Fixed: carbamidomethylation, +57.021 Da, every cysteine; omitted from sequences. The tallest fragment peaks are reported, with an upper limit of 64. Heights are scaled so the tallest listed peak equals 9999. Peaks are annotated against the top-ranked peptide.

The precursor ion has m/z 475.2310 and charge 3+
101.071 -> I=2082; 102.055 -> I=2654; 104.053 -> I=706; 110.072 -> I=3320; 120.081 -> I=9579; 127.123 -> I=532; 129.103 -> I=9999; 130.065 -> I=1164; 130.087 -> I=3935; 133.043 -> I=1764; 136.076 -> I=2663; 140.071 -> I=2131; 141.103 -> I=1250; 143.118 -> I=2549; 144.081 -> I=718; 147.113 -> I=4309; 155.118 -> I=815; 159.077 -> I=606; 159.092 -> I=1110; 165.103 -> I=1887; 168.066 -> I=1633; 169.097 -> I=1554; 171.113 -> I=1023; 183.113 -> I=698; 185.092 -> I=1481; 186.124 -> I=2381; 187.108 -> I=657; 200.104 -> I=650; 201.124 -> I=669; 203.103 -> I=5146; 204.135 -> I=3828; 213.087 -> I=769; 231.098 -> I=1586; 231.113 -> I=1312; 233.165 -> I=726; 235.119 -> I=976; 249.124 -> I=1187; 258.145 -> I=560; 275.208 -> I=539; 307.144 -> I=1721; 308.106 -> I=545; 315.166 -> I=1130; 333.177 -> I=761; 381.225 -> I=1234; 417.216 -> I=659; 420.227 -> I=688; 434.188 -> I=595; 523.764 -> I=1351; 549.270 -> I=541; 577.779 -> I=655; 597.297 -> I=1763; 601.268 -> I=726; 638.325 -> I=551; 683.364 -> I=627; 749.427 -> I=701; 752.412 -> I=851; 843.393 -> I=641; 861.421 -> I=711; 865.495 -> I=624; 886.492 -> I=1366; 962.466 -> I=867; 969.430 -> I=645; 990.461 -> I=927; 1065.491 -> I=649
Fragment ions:
- 147.113: y1 +K
- 204.135: y2 +G
- 333.177: y3 +E
- 749.427: y6 +RFL
- 886.492: y7 +H
- 523.764: y8²⁺ +C
- 597.297: y9²⁺ +F
- 231.098: b2 +TE
- 129.103: y1-H2O
- 130.087: y1-NH3
- 186.124: y2-H2O
- 187.108: y2-NH3
- 315.166: y3-H2O
- 213.087: b2-H2O
- 203.103: a2
- 601.268: int. FCHR
- 102.055: immonium E
- 110.072: immonium H
- 120.081: immonium F
- 133.043: immonium C(cam)
Candidates, best first:
  TEFCHRFLEGK 0.99
Calculated mass: 1422.6714 Da
Error: -0.2 ppm
Intensity explained: 56%
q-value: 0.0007
Protein match: Protein disulfide-isomerase (P4hb, P09103)
Protein positions: 342-352
Organism: Mus musculus
Peptide ends: one end was not made by the enzyme

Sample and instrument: In terms of species, the sample is from Mus musculus. Sample conditions: fraction: SAX fraction pH 3. Digestion of the proteins employed trypsin. Which fragmentation method? HCD.